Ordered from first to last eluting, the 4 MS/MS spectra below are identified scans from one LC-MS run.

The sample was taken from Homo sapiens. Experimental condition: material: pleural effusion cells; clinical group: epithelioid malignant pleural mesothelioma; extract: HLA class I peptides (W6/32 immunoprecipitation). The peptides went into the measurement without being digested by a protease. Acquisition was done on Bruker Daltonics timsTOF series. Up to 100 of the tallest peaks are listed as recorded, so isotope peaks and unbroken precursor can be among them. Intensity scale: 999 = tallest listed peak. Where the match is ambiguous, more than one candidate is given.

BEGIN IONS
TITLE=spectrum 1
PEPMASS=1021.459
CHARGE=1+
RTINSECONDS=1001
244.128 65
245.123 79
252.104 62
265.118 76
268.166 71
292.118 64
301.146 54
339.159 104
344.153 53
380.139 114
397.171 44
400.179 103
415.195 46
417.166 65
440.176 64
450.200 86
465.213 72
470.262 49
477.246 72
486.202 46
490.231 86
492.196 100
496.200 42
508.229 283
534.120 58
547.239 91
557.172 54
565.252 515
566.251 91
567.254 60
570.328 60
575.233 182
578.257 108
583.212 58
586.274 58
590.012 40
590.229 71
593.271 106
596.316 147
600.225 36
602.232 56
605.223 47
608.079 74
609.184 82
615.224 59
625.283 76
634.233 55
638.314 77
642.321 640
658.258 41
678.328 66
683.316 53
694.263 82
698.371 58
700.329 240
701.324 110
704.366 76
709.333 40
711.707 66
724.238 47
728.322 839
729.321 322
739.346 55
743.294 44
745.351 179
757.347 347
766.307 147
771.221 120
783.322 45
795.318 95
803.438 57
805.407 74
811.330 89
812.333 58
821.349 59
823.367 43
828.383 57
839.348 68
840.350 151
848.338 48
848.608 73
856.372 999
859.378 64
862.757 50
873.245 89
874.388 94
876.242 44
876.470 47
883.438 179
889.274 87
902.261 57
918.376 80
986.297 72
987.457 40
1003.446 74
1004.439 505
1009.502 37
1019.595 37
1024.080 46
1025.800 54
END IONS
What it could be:
1) TYDKGYQF, near certain, 99%
Modified residues: none
Share of listed intensity explained: 52%
Bond coverage: 6 of 7
Species: Homo sapiens
Peak identities: y5 642.321 | y6 757.347 | b2 265.118 | b3 380.139 | b4 508.229 | b5 565.252 | b6 728.322 | b7 856.372 | y5-NH3 625.283 | y6-H2O 739.346 | b4-H2O 490.231 | b5-H2O 547.239 | b7-NH3 839.348 | a6 700.329 | a7 828.383 | prec-H2O 1003.446 | prec-NH3 1004.439 | internal DK 244.128 | internal DKG 301.146 | internal KGYQ 477.246 | b5+i 566.251 | b5+2i 567.254 | a6+i 701.324 | b6+i 729.321

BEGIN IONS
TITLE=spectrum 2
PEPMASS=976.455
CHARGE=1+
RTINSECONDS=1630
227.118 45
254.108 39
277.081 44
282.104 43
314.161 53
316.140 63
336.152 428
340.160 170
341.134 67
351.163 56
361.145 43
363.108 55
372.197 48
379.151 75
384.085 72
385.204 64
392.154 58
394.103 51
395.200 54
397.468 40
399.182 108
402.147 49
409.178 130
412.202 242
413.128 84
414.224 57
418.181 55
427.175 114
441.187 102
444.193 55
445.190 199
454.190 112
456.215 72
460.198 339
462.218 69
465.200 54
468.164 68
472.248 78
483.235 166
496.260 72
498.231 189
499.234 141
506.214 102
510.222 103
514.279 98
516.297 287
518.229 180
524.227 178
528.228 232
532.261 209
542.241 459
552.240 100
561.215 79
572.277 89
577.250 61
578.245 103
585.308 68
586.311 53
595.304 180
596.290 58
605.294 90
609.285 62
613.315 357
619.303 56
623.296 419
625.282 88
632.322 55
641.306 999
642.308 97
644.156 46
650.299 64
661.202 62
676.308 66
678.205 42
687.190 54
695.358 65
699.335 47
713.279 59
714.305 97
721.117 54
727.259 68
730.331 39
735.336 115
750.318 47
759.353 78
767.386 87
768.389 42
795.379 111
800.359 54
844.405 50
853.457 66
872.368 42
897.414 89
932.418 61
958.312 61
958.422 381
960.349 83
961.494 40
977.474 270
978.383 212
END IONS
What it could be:
1) ELDSPVPGY, near certain, 99%
Modified residues: none
Share of listed intensity explained: 31%
Bond coverage: 5 of 8
Species: Homo sapiens
Peak identities: y3 336.152 | y6 619.303 | b4 445.190 | b5 542.241 | b6 641.306 | b8 795.379 | b4-H2O 427.175 | b5-H2O 524.227 | b6-H2O 623.296 | a6 613.315 | a8 767.386 | internal DSPV 399.182 | b6+i 642.308 | a8+i 768.389

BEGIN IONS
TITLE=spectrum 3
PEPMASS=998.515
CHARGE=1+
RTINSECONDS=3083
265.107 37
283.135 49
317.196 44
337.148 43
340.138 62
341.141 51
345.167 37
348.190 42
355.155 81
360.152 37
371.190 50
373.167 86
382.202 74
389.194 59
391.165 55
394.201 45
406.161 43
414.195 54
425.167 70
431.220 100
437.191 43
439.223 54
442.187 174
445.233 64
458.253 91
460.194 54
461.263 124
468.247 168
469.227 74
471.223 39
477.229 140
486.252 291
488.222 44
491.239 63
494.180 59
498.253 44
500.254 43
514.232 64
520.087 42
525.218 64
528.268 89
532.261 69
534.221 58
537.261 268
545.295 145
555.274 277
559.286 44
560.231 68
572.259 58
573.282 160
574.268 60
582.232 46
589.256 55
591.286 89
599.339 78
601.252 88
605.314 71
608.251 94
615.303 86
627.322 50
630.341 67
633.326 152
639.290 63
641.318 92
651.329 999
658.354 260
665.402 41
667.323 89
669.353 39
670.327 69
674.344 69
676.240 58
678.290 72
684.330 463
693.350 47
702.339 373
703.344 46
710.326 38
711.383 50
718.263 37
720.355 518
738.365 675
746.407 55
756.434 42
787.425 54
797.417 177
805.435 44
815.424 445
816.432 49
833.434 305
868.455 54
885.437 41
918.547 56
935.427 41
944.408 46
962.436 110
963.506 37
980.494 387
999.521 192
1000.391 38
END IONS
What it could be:
1) LFSPSSTLF, near certain, 99%
Modified residues: none
Share of listed intensity explained: 41%
Bond coverage: 7 of 8
Species: Homo sapiens
Peak identities: y6 651.329 | y7 738.365 | y8 885.437 | b3 348.190 | b4 445.233 | b5 532.261 | b7 720.355 | b8 833.434 | y6-H2O 633.326 | b7-H2O 702.339 | b8-H2O 815.424 | a8 805.435 | prec-H2O 980.494 | internal PSST 373.167 | internal SSTL 389.194 | internal PSSTL 486.252 | b7-H2O+i 703.344 | b8-H2O+i 816.432

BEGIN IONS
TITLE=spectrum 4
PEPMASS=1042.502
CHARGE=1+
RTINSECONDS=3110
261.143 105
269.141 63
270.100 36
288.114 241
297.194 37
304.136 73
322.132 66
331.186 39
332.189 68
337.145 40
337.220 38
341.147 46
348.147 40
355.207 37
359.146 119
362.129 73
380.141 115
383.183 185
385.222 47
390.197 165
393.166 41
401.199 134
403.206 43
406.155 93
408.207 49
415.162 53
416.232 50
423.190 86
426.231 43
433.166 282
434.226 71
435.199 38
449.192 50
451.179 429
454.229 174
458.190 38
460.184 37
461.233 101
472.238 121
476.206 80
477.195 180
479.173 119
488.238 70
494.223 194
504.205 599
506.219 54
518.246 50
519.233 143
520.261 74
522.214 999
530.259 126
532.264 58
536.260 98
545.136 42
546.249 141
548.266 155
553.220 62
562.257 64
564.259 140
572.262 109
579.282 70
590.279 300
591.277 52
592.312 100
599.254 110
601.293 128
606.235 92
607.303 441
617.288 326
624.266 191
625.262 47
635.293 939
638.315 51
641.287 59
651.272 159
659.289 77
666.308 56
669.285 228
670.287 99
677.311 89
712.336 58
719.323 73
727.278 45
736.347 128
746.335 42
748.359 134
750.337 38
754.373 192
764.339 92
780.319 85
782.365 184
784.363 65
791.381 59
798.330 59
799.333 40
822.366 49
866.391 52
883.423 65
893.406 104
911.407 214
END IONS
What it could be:
1) AYSEAIFEL, near certain, 99%
Modified residues: none
Share of listed intensity explained: 50%
Bond coverage: 6 of 8
Species: Homo sapiens
Peak identities: y2 261.143 | y3 408.207 | b3 322.132 | b4 451.179 | b5 522.214 | b6 635.293 | b7 782.365 | b8 911.407 | y3-H2O 390.197 | b4-H2O 433.166 | b5-H2O 504.205 | b6-H2O 617.288 | b7-H2O 764.339 | b8-H2O 893.406 | a4 423.190 | a5 494.223 | a6 607.303 | a7 754.373 | internal SEA 288.114 | internal AIF 332.189 | internal YSE-H2O 362.129 | internal YSE 380.141 | internal SEAI 401.199 | internal EAIF 461.233